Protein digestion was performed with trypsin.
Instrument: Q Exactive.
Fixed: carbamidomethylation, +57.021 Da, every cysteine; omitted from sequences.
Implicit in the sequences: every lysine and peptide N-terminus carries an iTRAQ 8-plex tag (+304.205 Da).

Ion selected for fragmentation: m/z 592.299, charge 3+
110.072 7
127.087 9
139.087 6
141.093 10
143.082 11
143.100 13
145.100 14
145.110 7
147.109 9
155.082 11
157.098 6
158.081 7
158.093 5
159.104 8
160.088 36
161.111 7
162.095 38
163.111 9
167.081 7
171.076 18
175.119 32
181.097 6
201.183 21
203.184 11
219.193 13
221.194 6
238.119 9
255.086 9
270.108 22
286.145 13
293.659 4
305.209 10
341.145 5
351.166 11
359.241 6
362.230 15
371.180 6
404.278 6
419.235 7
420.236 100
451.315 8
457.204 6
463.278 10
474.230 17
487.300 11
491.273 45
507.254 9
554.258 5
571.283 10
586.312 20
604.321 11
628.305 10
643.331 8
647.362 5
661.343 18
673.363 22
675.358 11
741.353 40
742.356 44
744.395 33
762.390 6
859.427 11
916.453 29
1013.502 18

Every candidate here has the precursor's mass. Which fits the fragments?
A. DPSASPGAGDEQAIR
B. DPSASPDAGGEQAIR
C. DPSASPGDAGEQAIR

The answer is C.

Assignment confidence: 99%
Marked peaks: 175.119 [y1]; 359.241 [y3]; 487.300 [y4]; 673.363 [y6]; 744.395 [y7]; 859.427 [y8]; 1013.502 [y10]; 507.254 [y10++]; 420.236 [b1]; 604.321 [b3]; 675.358 [b4]; 762.390 [b5]; 916.453 [b7]; 158.093 [y1-NH3]; 586.312 [b3-H2O]; 270.108 [int. PGD]; 341.145 [int. PGDA]